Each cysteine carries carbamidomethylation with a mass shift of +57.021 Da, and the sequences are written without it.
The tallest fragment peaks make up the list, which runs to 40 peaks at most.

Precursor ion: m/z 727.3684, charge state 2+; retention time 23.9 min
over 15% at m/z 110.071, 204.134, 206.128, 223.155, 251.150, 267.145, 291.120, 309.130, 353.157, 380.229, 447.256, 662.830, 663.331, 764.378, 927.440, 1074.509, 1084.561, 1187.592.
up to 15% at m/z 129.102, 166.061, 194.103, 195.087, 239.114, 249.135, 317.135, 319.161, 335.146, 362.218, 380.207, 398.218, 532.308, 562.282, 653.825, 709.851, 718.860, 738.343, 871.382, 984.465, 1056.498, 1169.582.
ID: IH(+15.99)IFYTTDKDGK
Confidence: 0.50
Runners-up: something unlisted - 0.50
Fragment assignments:
m/z 110.071: immonium H
m/z 129.102: y1-H2O
m/z 204.134: y2
m/z 249.135: b2-H2O
m/z 267.145: b2
m/z 319.161: y3
m/z 362.218: b3-H2O
m/z 380.229: b3
m/z 447.256: y4
m/z 562.282: y5
m/z 663.331: y6
m/z 718.860: prec-NH3++
m/z 764.378: y7
m/z 927.440: y8
m/z 1056.498: y9-H2O
m/z 1074.509: y9
m/z 1169.582: y10-H2O
m/z 1187.592: y10

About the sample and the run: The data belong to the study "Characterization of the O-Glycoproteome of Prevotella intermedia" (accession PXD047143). The sample under study is from Prevotella intermedia ATCC 25611 = DSM 20706. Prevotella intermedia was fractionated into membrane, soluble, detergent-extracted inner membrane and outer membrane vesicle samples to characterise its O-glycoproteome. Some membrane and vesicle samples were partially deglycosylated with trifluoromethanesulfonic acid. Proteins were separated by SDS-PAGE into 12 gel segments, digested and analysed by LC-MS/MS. Conditions of this sample: strain: ATCC 25611. The protease used was trypsin. Instrument of acquisition: Orbitrap Fusion Lumos.